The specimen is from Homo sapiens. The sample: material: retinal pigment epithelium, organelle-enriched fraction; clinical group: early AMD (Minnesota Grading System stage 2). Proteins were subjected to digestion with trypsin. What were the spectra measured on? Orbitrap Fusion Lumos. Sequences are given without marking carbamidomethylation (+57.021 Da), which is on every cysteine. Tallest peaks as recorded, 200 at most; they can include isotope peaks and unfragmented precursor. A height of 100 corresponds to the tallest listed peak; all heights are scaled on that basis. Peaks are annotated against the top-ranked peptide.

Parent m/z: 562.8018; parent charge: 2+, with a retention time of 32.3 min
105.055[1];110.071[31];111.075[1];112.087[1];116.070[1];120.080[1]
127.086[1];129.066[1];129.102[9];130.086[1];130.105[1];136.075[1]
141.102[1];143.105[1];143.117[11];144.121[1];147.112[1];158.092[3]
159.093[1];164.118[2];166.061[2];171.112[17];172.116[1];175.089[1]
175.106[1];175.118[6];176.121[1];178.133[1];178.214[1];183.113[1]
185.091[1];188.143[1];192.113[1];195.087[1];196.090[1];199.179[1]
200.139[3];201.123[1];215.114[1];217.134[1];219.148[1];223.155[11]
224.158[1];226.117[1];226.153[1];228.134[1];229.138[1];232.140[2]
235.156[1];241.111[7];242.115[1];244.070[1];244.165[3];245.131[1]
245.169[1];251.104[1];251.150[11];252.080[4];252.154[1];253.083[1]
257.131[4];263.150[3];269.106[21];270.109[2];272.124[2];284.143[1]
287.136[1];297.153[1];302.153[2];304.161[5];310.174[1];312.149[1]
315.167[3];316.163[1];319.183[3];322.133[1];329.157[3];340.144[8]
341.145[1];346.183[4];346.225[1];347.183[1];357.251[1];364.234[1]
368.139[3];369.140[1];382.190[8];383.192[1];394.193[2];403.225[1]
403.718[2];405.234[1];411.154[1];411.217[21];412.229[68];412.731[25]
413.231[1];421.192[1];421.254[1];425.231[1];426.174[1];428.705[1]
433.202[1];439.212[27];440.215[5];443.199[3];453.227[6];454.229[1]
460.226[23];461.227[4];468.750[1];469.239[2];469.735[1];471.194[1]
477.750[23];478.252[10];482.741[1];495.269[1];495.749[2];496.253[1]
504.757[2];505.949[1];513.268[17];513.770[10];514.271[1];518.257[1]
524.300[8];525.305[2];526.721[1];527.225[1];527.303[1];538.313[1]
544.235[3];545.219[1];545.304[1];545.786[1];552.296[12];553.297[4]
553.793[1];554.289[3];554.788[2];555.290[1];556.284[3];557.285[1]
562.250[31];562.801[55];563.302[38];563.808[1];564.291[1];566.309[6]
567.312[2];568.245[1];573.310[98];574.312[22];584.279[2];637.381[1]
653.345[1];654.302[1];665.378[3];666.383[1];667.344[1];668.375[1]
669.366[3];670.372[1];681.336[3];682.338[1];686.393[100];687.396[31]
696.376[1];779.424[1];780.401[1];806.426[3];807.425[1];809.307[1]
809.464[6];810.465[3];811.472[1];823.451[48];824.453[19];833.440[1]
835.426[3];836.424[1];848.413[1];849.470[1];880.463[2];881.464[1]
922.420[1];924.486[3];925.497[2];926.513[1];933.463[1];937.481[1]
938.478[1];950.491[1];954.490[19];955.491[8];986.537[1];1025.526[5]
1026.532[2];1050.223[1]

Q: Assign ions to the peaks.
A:
- y1, 175.12
- y2, 232.14
- y3, 346.18
- y4, 460.23
- y5, 573.31
- y6, 686.39
- y7, 823.45
- y7(2+), 412.23
- y8, 954.49
- y8(2+), 477.75
- y9, 1025.53
- y9(2+), 513.27
- b2, 171.11
- b3, 302.15
- b4, 439.21
- b5, 552.30
- b6, 665.38
- b7, 779.42
- b9, 950.49
- y1-17, 158.09
- y2-17, 215.11
- y3-17, 329.16
- y4-17, 443.20
- y5-17, 556.28
- y6-17, 669.37
- y7-17, 806.43
- y7-17(2+), 403.72
- y8-17(2+), 469.24
- y9-17(2+), 504.76
- b3-18, 284.14
- b9-17, 933.46
- a2, 143.12
- a4, 411.22
- a5, 524.30
- a6, 637.38
- prec-17(2+), 554.29
- prec(2+), 562.80
- internal LN-28, 200.14
- internal HI-28, 223.16
- internal LN, 228.13
- internal MH-28, 241.11
- internal HI, 251.15
- internal MH, 269.11
- internal AMH, 340.14
- internal HIL, 364.23
- internal MHI, 382.19
- internal AMHI, 453.23
- immonium H, 110.07
- immonium R-17, 112.09
- immonium H 13C, 111.08
- a2 13C, 144.12
- y1-17 13C, 159.09
- b2 13C, 172.12
- y1 13C, 176.12
- internal HI-28 13C, 224.16
- internal MH-28 13C, 242.12
- internal HI 13C, 252.15
- internal MH 13C, 270.11
- internal AMH 13C, 341.15
- y3 13C, 347.18
- internal MHI 13C, 383.19
- y7(2+) 13C, 412.73
- y7(2+) 13C2, 413.23
- b4 13C, 440.22
- internal AMHI 13C, 454.23
- y4 13C, 461.23
- y8(2+) 13C, 478.25
- y9(2+) 13C, 513.77
- y9(2+) 13C2, 514.27
- a5 13C, 525.31
- b5 13C, 553.30
- prec-17(2+) 13C, 554.79
- prec-17(2+) 13C2, 555.29
- y5-17 13C, 557.29
- prec(2+) 13C, 563.30
- prec(2+) 13C2, 563.81
- y5 13C, 574.31
- b6 13C, 666.38
- y6-17 13C, 670.37
- y6 13C, 687.40
- y7-17 13C, 807.43
- y7 13C, 824.45
- y8 13C, 955.49
- y9 13C, 1026.53

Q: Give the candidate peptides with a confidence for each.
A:
#1 VAMHILNNGR - 99%

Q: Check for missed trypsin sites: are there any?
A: No missed cleavages.

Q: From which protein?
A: Very long-chain specific acyl-CoA dehydrogenase, mitochondrial (ACADVL, P49748), residues 332 to 341.